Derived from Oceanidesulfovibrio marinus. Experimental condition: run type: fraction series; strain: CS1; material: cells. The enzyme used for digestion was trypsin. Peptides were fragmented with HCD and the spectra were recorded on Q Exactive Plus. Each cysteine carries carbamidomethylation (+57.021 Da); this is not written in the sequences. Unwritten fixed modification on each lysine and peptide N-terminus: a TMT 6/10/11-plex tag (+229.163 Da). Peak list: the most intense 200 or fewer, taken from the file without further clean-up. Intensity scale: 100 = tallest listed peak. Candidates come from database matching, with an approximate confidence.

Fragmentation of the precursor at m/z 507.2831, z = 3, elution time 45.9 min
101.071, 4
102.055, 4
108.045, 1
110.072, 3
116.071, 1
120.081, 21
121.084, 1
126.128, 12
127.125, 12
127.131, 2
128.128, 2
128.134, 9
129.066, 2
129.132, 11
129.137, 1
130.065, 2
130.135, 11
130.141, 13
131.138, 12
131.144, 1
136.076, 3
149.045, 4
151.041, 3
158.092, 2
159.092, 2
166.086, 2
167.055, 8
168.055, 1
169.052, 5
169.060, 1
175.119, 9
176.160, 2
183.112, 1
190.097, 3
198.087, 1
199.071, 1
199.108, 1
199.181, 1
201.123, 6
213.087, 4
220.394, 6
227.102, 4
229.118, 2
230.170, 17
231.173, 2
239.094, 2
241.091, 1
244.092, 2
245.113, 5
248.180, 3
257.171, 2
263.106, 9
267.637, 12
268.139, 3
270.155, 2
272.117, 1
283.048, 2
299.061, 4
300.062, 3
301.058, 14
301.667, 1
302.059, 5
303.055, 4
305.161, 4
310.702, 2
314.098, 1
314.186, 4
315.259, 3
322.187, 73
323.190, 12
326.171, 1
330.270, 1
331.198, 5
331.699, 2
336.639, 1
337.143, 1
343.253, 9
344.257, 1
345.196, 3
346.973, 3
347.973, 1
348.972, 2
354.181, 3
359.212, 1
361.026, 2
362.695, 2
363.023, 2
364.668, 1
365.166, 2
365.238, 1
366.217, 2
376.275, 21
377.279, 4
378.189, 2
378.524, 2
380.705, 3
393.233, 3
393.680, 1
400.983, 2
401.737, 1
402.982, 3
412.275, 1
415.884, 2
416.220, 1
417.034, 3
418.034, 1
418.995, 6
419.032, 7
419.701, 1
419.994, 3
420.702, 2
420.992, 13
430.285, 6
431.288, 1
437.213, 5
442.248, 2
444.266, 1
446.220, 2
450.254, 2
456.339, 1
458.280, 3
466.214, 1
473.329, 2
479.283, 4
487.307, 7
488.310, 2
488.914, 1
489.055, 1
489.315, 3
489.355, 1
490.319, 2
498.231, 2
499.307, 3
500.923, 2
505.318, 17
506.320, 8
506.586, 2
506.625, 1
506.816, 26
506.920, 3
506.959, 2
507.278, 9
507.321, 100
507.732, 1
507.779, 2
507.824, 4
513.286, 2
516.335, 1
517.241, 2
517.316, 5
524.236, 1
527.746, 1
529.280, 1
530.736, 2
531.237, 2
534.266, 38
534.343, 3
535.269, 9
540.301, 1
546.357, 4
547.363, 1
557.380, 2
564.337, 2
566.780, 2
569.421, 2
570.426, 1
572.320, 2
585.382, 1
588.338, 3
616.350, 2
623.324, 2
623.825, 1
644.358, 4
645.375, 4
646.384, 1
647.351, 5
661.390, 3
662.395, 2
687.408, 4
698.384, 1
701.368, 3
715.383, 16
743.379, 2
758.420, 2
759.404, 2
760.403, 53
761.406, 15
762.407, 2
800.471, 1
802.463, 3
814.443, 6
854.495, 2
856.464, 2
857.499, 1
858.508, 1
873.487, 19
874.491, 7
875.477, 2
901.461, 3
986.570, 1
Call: LSSQDLIPDFR
Estimated probability: 99%
Not ruled out: none
Mods: only the fixed ones
Precursor mass error: +2.0 ppm
Share of listed intensity explained: 46%
Bonds covered: 10 of 10
Taxon: Oceanidesulfovibrio marinus
Specificity: one end was not made by the enzyme
Residues the ladder does not order: none
Assigned peaks: [(101.071, "imm. Q"), (120.081, "imm. F"), (121.084, "imm. F+i"), (126.128, "reporter"), (127.125, "reporter"), (127.131, "reporter"), (128.128, "reporter"), (128.134, "reporter"), (129.132, "reporter"), (129.137, "reporter"), (130.135, "reporter"), (130.141, "reporter"), (131.138, "reporter"), (131.144, "reporter"), (158.092, "y1-NH3"), (175.119, "y1"), (201.123, "int(DL-CO)"), (213.087, "int(PD)"), (229.118, "int(DL)"), (230.170, "tag ion"), (231.173, "tag ion+i"), (244.092, "int(QD)"), (267.637, "y4(2+)"), (268.139, "y4(2+)+i"), (305.161, "y2-NH3"), (315.259, "a1"), (322.187, "y2"), (323.190, "y2+i"), (326.171, "int(IPD)"), (343.253, "b1"), (344.257, "b1+i"), (412.275, "b2-H2O"), (430.285, "b2"), (431.288, "b2+i"), (437.213, "y3"), (499.307, "b3-H2O"), (507.278, "parent(3+)"), (517.241, "y4-NH3"), (517.316, "b3"), (534.266, "y4"), (535.269, "y4+i"), (645.375, "b4"), (647.351, "y5"), (743.379, "b5-NH3"), (760.403, "b5"), (761.406, "b5+i"), (762.407, "b5+2i"), (856.464, "b6-NH3"), (873.487, "b6"), (874.491, "b6+i"), (986.570, "b7")]